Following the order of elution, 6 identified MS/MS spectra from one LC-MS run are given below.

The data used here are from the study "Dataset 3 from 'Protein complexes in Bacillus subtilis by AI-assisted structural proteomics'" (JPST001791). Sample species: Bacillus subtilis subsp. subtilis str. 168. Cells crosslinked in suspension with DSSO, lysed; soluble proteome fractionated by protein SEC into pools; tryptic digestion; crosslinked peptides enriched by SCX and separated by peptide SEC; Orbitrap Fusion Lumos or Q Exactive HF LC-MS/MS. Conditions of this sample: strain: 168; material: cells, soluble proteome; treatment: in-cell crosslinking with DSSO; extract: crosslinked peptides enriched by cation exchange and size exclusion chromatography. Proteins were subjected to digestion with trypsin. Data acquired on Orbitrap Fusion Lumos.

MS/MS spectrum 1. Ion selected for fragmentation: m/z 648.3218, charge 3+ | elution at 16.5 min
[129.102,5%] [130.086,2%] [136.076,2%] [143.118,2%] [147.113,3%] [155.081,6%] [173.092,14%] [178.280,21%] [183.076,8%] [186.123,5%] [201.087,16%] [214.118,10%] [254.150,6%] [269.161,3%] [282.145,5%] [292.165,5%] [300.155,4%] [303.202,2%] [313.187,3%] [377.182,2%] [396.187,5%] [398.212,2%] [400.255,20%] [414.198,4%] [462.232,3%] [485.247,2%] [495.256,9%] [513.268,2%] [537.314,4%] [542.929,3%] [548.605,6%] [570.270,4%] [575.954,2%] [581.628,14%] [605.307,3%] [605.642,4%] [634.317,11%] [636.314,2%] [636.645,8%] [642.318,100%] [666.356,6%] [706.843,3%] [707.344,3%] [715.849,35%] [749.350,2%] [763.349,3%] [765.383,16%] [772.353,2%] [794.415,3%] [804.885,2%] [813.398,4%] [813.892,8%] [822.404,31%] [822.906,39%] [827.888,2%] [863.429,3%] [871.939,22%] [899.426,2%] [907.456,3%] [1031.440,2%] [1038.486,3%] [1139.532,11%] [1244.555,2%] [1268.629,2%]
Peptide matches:
1. EAVNVYKTDEQEHPGVK: 0.99
Fragment ions:
[129.102,5%](y1-H2O) [130.086,2%](y1-NH3) [136.076,2%](immonium Y) [143.118,2%](unknown) [147.113,3%](y1) [155.081,6%](internal-PG) [173.092,14%](a2) [178.280,21%](unknown) [183.076,8%](b2-H2O) [186.123,5%](internal-VN-CO) [201.087,16%](b2) [214.118,10%](internal-VN) [254.150,6%](internal-PGV) [269.161,3%](y5^2) [282.145,5%](b3-H2O) [292.165,5%](internal-YK) [300.155,4%](b3) [303.202,2%](y3) [313.187,3%](internal-VNV) [377.182,2%](internal-NVY) [396.187,5%](b4-H2O) [398.212,2%](unknown) [400.255,20%](y4) [414.198,4%](b4) [462.232,3%](y8^2) [485.247,2%](unknown) [495.256,9%](b5-H2O) [513.268,2%](b5) [537.314,4%](y5) [542.929,3%](unknown) [548.605,6%](y14^3) [570.270,4%](y10^2) [575.954,2%](unknown) [581.628,14%](y15^3) [605.307,3%](y16^3) [605.642,4%](y16^3+i) [634.317,11%](y11^2) [636.314,2%](unknown) [636.645,8%](unknown) [642.318,100%](precursor-H2O^3) [666.356,6%](y6) [706.843,3%](y12-H2O^2) [707.344,3%](y12-H2O^2+i) [715.849,35%](y12^2) [749.350,2%](unknown) [763.349,3%](b13-H2O^2) [765.383,16%](y13^2) [772.353,2%](b13^2) [794.415,3%](y7) [804.885,2%](unknown) [813.398,4%](y14-H2O^2) [813.892,8%](y14-NH3^2) [822.404,31%](y14^2) [822.906,39%](y14^2+i) [827.888,2%](unknown) [863.429,3%](y15-NH3^2) [871.939,22%](y15^2) [899.426,2%](unknown) [907.456,3%](y16^2) [1031.440,2%](unknown) [1038.486,3%](y9) [1139.532,11%](y10) [1244.555,2%](unknown) [1268.629,2%](unknown)

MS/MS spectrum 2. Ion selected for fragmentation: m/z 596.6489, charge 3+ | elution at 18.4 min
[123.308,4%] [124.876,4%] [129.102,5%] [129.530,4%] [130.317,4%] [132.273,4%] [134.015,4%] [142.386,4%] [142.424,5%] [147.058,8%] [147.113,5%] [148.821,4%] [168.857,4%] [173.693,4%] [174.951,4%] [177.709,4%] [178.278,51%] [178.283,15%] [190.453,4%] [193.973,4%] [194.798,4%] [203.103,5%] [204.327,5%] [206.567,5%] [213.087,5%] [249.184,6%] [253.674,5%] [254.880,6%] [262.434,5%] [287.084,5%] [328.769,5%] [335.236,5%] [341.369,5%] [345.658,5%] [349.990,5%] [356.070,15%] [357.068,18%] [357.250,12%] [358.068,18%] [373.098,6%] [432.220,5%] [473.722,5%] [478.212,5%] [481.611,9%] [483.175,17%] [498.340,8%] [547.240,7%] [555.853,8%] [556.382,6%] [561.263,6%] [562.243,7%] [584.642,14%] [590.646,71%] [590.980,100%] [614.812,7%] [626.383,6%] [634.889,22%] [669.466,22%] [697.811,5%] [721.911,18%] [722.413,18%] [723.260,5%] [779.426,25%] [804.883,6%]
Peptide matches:
1. ETDC[+71.0371]GTDRGILAKPLK: 0.90
Fragment ions:
[123.308,4%](unknown) [124.876,4%](unknown) [129.102,5%](y1-H2O) [129.530,4%](unknown) [130.317,4%](unknown) [132.273,4%](unknown) [134.015,4%](unknown) [142.386,4%](unknown) [142.424,5%](unknown) [147.058,8%](unknown) [147.113,5%](y1) [148.821,4%](unknown) [168.857,4%](unknown) [173.693,4%](unknown) [174.951,4%](unknown) [177.709,4%](unknown) [178.278,51%](unknown) [178.283,15%](unknown) [190.453,4%](unknown) [193.973,4%](unknown) [194.798,4%](unknown) [203.103,5%](a2) [204.327,5%](unknown) [206.567,5%](unknown) [213.087,5%](b2-H2O) [249.184,6%](unknown) [253.674,5%](unknown) [254.880,6%](unknown) [262.434,5%](unknown) [287.084,5%](unknown) [328.769,5%](unknown) [335.236,5%](y6^2) [341.369,5%](unknown) [345.658,5%](unknown) [349.990,5%](unknown) [356.070,15%](unknown) [357.068,18%](unknown) [357.250,12%](y3) [358.068,18%](unknown) [373.098,6%](unknown) [432.220,5%](unknown) [473.722,5%](unknown) [478.212,5%](unknown) [481.611,9%](y13^3) [483.175,17%](unknown) [498.340,8%](y9^2) [547.240,7%](unknown) [555.853,8%](y10^2) [556.382,6%](y5) [561.263,6%](unknown) [562.243,7%](unknown) [584.642,14%](unknown) [590.646,71%](precursor-H2O^3) [590.980,100%](precursor-H2O^3+i) [614.812,7%](unknown) [626.383,6%](unknown) [634.889,22%](y12^2) [669.466,22%](y6) [697.811,5%](unknown) [721.911,18%](y13^2) [722.413,18%](y13^2+i) [723.260,5%](unknown) [779.426,25%](y14^2) [804.883,6%](unknown)

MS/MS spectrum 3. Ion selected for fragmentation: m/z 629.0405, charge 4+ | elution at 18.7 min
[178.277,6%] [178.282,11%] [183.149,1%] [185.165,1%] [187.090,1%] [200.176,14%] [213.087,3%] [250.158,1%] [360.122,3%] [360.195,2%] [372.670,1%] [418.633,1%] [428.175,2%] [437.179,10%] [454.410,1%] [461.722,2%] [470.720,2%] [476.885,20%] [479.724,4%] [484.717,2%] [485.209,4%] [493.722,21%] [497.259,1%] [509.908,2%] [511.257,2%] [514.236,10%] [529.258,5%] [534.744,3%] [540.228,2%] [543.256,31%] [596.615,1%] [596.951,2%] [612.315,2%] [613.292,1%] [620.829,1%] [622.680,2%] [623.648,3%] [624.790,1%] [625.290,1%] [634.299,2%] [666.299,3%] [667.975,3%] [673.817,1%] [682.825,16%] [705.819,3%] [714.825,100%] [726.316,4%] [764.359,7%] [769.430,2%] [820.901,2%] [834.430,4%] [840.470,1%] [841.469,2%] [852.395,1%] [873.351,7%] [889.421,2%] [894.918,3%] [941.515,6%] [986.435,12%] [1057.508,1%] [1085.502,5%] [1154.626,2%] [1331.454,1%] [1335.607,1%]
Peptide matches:
1. DRQNPDM[Oxidation]LVPPETDHGTVSNM[Oxidation]K: 0.90
Fragment ions:
[178.277,6%](unknown) [178.282,11%](unknown) [183.149,1%](unknown) [185.165,1%](unknown) [187.090,1%](unknown) [200.176,14%](unknown) [213.087,3%](internal-PD) [250.158,1%](unknown) [360.122,3%](internal-PDM[Oxidation]) [360.195,2%](internal-M[Oxidation]LV) [372.670,1%](unknown) [418.633,1%](unknown) [428.175,2%](b7-H2O^2) [437.179,10%](b7^2) [454.410,1%](unknown) [461.722,2%](unknown) [470.720,2%](unknown) [476.885,20%](y13^3) [479.724,4%](unknown) [484.717,2%](b8-H2O^2) [485.209,4%](b8-NH3^2) [493.722,21%](b8^2) [497.259,1%](unknown) [509.908,2%](y14^3) [511.257,2%](unknown) [514.236,10%](b4) [529.258,5%](unknown) [534.744,3%](b9-NH3^2) [540.228,2%](internal-PPETD) [543.256,31%](b9^2) [596.615,1%](y16^3) [596.951,2%](y16^3+i) [612.315,2%](unknown) [613.292,1%](unknown) [620.829,1%](unknown) [622.680,2%](unknown) [623.648,3%](unknown) [624.790,1%](unknown) [625.290,1%](unknown) [634.299,2%](y12-CH4SO^2) [666.299,3%](y12^2) [667.975,3%](unknown) [673.817,1%](unknown) [682.825,16%](y13-CH4SO^2) [705.819,3%](y13-H2O^2) [714.825,100%](y13^2) [726.316,4%](b6) [764.359,7%](y14^2) [769.430,2%](unknown) [820.901,2%](y15^2) [834.430,4%](unknown) [840.470,1%](unknown) [841.469,2%](unknown) [852.395,1%](unknown) [873.351,7%](b7) [889.421,2%](y8) [894.918,3%](unknown) [941.515,6%](unknown) [986.435,12%](b8) [1057.508,1%](a9) [1085.502,5%](b9) [1154.626,2%](unknown) [1331.454,1%](unknown) [1335.607,1%](unknown)

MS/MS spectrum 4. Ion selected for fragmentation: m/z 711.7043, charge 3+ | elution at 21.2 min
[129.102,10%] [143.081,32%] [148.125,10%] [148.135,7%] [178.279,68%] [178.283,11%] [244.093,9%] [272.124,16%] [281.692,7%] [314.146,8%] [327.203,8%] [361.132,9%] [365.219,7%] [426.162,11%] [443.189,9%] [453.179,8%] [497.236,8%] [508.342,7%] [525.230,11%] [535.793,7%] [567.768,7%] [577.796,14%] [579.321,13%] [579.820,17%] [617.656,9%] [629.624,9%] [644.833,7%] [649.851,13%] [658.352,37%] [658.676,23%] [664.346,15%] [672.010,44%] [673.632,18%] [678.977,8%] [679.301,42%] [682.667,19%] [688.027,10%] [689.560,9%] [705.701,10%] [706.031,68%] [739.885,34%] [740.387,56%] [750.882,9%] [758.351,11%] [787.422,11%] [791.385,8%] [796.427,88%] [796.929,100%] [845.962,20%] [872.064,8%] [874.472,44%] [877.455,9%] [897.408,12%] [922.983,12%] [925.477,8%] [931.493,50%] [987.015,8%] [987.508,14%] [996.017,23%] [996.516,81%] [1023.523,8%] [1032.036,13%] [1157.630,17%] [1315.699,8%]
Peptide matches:
1. AAENGVLYGTPTKHEVTFAK: 0.90
Fragment ions:
[129.102,10%](y1-H2O) [143.081,32%](b2) [148.125,10%](unknown) [148.135,7%](unknown) [178.279,68%](unknown) [178.283,11%](unknown) [244.093,9%](internal-EN) [272.124,16%](b3) [281.692,7%](unknown) [314.146,8%](unknown) [327.203,8%](internal-PTK) [361.132,9%](unknown) [365.219,7%](y3) [426.162,11%](b5-NH3) [443.189,9%](b5) [453.179,8%](unknown) [497.236,8%](unknown) [508.342,7%](unknown) [525.230,11%](b6-NH3) [535.793,7%](unknown) [567.768,7%](unknown) [577.796,14%](unknown) [579.321,13%](y10^2) [579.820,17%](y10^2+i) [617.656,9%](unknown) [629.624,9%](unknown) [644.833,7%](unknown) [649.851,13%](unknown) [658.352,37%](y12^2) [658.676,23%](unknown) [664.346,15%](y18^3) [672.010,44%](unknown) [673.632,18%](unknown) [678.977,8%](unknown) [679.301,42%](unknown) [682.667,19%](unknown) [688.027,10%](y19^3) [689.560,9%](unknown) [705.701,10%](precursor-H2O^3) [706.031,68%](precursor-NH3^3) [739.885,34%](y13^2) [740.387,56%](y13^2+i) [750.882,9%](unknown) [758.351,11%](unknown) [787.422,11%](y14-H2O^2) [791.385,8%](unknown) [796.427,88%](y14^2) [796.929,100%](y14^2+i) [845.962,20%](y15^2) [872.064,8%](unknown) [874.472,44%](y16^2) [877.455,9%](unknown) [897.408,12%](unknown) [922.983,12%](y17-NH3^2) [925.477,8%](unknown) [931.493,50%](y17^2) [987.015,8%](y18-H2O^2) [987.508,14%](y18-NH3^2) [996.017,23%](y18^2) [996.516,81%](unknown) [1023.523,8%](unknown) [1032.036,13%](unknown) [1157.630,17%](y10) [1315.699,8%](y12)

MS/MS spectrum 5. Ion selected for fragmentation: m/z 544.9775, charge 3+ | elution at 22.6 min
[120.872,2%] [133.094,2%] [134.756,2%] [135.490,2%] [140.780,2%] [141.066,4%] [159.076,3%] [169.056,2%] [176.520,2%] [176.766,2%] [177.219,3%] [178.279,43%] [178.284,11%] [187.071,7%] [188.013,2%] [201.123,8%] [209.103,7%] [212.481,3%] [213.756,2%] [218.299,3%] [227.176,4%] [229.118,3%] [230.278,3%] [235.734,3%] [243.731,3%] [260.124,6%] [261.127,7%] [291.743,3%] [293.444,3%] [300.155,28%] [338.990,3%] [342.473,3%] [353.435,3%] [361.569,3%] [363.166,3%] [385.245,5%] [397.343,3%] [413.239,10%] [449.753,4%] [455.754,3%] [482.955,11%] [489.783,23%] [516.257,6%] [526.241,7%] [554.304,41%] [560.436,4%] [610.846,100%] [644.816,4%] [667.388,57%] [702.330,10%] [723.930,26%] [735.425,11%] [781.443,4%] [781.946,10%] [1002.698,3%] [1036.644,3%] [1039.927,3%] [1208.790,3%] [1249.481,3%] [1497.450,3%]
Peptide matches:
1. ADLLIESRPVLHNR: 0.99
Fragment ions:
[120.872,2%](unknown) [133.094,2%](unknown) [134.756,2%](unknown) [135.490,2%](unknown) [140.780,2%](unknown) [141.066,4%](unknown) [159.076,3%](a2) [169.056,2%](unknown) [176.520,2%](unknown) [176.766,2%](unknown) [177.219,3%](unknown) [178.279,43%](unknown) [178.284,11%](unknown) [187.071,7%](b2) [188.013,2%](unknown) [201.123,8%](internal-DL-CO) [209.103,7%](unknown) [212.481,3%](unknown) [213.756,2%](unknown) [218.299,3%](unknown) [227.176,4%](internal-LL) [229.118,3%](internal-DL) [230.278,3%](unknown) [235.734,3%](unknown) [243.731,3%](unknown) [260.124,6%](unknown) [261.127,7%](unknown) [291.743,3%](unknown) [293.444,3%](unknown) [300.155,28%](b3) [338.990,3%](unknown) [342.473,3%](unknown) [353.435,3%](unknown) [361.569,3%](unknown) [363.166,3%](unknown) [385.245,5%](a4) [397.343,3%](unknown) [413.239,10%](b4) [449.753,4%](b8^2) [455.754,3%](unknown) [482.955,11%](y12^3) [489.783,23%](y8^2) [516.257,6%](unknown) [526.241,7%](unknown) [554.304,41%](y9^2) [560.436,4%](unknown) [610.846,100%](y10^2) [644.816,4%](unknown) [667.388,57%](y11^2) [702.330,10%](unknown) [723.930,26%](y12^2) [735.425,11%](y6) [781.443,4%](y13^2) [781.946,10%](unknown) [1002.698,3%](unknown) [1036.644,3%](unknown) [1039.927,3%](unknown) [1208.790,3%](unknown) [1249.481,3%](unknown) [1497.450,3%](unknown)

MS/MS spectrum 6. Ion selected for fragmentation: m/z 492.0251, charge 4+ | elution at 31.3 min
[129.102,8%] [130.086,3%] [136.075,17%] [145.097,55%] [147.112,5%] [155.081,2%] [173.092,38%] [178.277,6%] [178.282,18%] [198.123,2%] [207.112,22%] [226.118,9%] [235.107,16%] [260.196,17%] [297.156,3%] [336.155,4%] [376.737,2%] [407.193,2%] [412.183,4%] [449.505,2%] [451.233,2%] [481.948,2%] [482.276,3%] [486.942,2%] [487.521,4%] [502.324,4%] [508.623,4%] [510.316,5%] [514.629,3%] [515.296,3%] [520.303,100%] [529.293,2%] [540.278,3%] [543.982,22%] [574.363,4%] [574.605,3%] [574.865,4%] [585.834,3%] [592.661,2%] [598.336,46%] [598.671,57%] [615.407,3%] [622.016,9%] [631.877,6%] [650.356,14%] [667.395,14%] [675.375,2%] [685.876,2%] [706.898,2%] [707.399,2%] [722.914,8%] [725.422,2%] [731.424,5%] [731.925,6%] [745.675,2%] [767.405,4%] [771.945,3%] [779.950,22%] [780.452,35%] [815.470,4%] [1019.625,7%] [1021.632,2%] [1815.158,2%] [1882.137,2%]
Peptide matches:
1. TAYAPQADKPGLHLIEIK: 0.99
Fragment ions:
[129.102,8%](y1-H2O) [130.086,3%](y1-NH3) [136.075,17%](immonium Y) [145.097,55%](a2) [147.112,5%](y1) [155.081,2%](b2-H2O) [173.092,38%](b2) [178.277,6%](unknown) [178.282,18%](unknown) [198.123,2%](internal-PQ-CO) [207.112,22%](internal-AY-CO) [226.118,9%](internal-PQ) [235.107,16%](internal-AY) [260.196,17%](y2) [297.156,3%](internal-APQ) [336.155,4%](b3) [376.737,2%](y6^2) [407.193,2%](b4) [412.183,4%](internal-PQAD) [449.505,2%](unknown) [451.233,2%](unknown) [481.948,2%](unknown) [482.276,3%](unknown) [486.942,2%](unknown) [487.521,4%](precursor-H2O^4) [502.324,4%](y4) [508.623,4%](unknown) [510.316,5%](y9^2) [514.629,3%](unknown) [515.296,3%](unknown) [520.303,100%](y14^3) [529.293,2%](unknown) [540.278,3%](internal-PQADK) [543.982,22%](y15^3) [574.363,4%](y10^2) [574.605,3%](unknown) [574.865,4%](y10^2+i) [585.834,3%](unknown) [592.661,2%](unknown) [598.336,46%](y16^3) [598.671,57%](y16^3+i) [615.407,3%](y5) [622.016,9%](y17^3) [631.877,6%](y11^2) [650.356,14%](unknown) [667.395,14%](y12^2) [675.375,2%](unknown) [685.876,2%](unknown) [706.898,2%](unknown) [707.399,2%](unknown) [722.914,8%](y13-NH3^2) [725.422,2%](unknown) [731.424,5%](y13^2) [731.925,6%](y13^2+i) [745.675,2%](unknown) [767.405,4%](unknown) [771.945,3%](unknown) [779.950,22%](y14^2) [780.452,35%](y14^2+i) [815.470,4%](y15^2) [1019.625,7%](y9) [1021.632,2%](unknown) [1815.158,2%](unknown) [1882.137,2%](unknown)